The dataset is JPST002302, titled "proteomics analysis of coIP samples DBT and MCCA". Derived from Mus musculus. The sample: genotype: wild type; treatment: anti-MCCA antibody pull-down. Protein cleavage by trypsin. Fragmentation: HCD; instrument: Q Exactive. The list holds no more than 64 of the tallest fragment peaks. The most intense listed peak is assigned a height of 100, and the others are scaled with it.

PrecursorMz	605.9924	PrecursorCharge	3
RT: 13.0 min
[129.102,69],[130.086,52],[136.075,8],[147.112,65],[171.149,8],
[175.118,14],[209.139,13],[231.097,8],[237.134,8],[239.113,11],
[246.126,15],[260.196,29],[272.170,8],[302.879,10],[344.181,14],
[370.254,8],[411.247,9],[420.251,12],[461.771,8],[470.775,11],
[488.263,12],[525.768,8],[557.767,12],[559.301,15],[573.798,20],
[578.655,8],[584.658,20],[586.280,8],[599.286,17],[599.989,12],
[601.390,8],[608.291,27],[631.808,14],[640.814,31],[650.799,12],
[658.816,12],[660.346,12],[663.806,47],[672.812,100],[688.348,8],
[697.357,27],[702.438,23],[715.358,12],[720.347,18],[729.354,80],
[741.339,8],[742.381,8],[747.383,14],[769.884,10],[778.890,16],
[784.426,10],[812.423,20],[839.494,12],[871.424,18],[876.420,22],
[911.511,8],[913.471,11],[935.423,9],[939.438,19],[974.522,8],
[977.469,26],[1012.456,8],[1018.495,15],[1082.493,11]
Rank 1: RAM(ox)IATSETHTELVIK
Reliability: 99%
Alternative assignments: n/a
PTMs: oxidation on M3; Backbone bonds with an ion: 12 of 15; Protein: Titin (Ttn, A2ASS6); Residues: 31969-31984; Protein's organism: Mus musculus; Neutral mass: 1814.955 Da
Peak assignments: 129.10 -> y1-H2O+; 130.09 -> y1-NH3+; 147.11 -> y1+; 231.10 -> internal-ET; 239.11 -> internal-TH; 260.20 -> y2+; 344.18 -> internal-TEL; 411.25 -> y7-H2O++; 420.25 -> y7++; 461.77 -> y8-H2O++; 470.78 -> y8++; 488.26 -> b4+; 557.77 -> b10++; 559.30 -> b5+; 584.66 -> prec-CH4SO+++; 599.29 -> b11-H2O++; 599.99 -> prec-H2O+++; 601.39 -> y5+; 608.29 -> b11++; 660.35 -> b6+; 663.81 -> b12-H2O++; 672.81 -> b12++; 702.44 -> y6+; 720.35 -> b13-H2O++; 729.35 -> b13++; 747.38 -> b7+; 769.88 -> b14-H2O++; 778.89 -> b14++; 812.42 -> b8-CH4SO+; 839.49 -> y7+; 876.42 -> b8+; 913.47 -> b9-CH4SO+; 977.47 -> b9+